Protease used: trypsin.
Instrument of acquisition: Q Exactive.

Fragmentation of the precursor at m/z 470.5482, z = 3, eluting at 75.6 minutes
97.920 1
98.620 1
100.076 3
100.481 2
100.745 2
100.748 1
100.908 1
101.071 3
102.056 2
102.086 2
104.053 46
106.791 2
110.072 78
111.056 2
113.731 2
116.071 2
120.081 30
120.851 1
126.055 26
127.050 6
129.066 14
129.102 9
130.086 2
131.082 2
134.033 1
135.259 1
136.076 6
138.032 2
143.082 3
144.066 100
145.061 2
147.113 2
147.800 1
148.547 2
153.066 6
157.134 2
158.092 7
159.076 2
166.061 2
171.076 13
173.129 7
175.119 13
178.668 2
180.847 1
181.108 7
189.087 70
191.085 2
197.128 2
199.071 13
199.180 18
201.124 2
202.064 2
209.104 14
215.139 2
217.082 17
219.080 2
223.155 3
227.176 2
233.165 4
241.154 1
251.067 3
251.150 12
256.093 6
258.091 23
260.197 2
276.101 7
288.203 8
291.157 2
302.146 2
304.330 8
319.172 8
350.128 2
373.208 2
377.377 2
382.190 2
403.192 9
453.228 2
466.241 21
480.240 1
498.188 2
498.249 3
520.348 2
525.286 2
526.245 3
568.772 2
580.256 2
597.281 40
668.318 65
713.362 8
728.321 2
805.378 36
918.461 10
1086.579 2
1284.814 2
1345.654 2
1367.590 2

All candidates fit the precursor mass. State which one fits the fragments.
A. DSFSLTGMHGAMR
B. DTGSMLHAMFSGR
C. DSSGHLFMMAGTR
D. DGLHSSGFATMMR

It is B, DTGSMLHAMFSGR.

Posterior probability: 99%
Peak labels:
- y1, 175.119
- y3, 319.172
- y4, 466.241
- y5, 597.281
- y6, 668.318
- y7, 805.378
- y7^2+, 403.192
- y8, 918.461
- y10^2+, 568.772
- b2, 217.082
- y1-17, 158.092
- y3-17, 302.146
- y5-17, 580.256
- b2-18, 199.071
- b3-18, 256.093
- a2, 189.087
- int(GS-18), 127.050
- int(TG-28), 131.082
- int(GS), 145.061
- int(TG), 159.076
- int(HA-28), 181.108
- int(SM-28), 191.085
- int(HA), 209.104
- int(SM), 219.080
- int(LH-28), 223.155
- int(LH), 251.150
- int(GSM-18), 258.091
- int(GSM), 276.101
- int(MLH), 382.190
- int(MLHA), 453.228
- M immonium, 104.053
- H immonium, 110.072
- F immonium, 120.081